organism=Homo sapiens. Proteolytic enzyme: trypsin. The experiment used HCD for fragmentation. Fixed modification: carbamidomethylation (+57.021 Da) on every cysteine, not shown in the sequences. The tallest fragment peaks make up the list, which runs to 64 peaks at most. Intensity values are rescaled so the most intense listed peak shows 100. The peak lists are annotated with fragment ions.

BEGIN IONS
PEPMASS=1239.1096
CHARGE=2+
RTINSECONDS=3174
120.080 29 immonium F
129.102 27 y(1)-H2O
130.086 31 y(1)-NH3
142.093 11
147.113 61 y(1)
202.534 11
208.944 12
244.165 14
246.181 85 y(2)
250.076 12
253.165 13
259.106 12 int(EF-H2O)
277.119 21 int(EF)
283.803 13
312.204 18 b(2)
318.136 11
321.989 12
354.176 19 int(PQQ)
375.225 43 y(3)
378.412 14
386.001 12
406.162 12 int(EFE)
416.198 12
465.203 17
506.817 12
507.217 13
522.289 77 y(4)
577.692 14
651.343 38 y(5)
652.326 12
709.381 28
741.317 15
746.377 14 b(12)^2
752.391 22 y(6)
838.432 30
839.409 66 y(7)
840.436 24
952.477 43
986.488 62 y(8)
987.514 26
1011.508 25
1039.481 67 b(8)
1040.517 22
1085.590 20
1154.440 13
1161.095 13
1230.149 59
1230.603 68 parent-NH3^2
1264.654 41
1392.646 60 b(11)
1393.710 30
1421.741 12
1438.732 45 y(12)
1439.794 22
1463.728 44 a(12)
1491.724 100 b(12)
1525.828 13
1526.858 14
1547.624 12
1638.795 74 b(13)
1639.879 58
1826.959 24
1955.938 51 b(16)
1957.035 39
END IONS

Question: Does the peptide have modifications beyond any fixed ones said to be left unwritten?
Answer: Yes. What should be reported: acetylation on the N-terminus.

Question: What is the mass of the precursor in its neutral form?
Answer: From (m/z − 1.00728) × 2 we get 2476.205 Da.

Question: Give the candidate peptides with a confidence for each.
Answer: (ac)-IRAYYENSPQQVFSTEFEVK, probability 99%